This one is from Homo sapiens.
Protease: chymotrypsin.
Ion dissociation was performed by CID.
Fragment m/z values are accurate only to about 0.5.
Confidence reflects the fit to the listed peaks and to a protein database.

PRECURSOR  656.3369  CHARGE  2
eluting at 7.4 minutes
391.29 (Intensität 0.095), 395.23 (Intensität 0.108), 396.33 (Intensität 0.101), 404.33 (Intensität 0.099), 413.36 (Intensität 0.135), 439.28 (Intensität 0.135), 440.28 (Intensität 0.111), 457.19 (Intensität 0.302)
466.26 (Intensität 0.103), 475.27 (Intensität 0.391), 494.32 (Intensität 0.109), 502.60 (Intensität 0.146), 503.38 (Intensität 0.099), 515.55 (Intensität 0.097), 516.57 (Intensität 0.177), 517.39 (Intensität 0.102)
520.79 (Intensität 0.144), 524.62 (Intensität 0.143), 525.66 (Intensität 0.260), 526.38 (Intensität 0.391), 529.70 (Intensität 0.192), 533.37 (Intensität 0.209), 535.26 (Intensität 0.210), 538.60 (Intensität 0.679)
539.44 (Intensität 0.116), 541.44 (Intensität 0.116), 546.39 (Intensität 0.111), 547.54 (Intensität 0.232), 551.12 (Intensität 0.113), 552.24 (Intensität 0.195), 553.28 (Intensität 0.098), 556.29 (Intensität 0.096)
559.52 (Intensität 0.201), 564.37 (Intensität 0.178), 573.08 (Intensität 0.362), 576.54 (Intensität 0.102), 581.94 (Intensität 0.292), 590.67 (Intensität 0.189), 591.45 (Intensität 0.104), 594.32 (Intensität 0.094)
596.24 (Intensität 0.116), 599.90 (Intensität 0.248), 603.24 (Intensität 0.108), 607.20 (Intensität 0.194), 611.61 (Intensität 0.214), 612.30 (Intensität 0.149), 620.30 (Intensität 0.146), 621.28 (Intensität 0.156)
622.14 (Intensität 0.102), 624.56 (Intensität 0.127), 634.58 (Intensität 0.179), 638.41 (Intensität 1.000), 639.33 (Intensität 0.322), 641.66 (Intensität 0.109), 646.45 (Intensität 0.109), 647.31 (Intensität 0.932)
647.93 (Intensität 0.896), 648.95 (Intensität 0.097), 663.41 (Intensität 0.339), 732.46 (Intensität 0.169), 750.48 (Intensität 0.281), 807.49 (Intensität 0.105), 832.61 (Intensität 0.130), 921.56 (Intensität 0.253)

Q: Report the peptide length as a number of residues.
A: Its length is 13 residues.

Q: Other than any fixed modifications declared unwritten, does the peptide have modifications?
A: The answer is no.

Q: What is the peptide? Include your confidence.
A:
1. RFSGSKSGNTASL, confident

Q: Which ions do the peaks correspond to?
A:
391.29  y4 or b3
535.26  b5
646.45  b6-NH3
647.31  precursor-H2O^2
663.41  b6
732.46  b7-H2O
750.48  b7
807.49  b8
921.56  y10 or b9

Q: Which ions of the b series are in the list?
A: b5, b6, b7 and b8.

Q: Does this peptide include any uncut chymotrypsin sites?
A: After F2; 1 in total.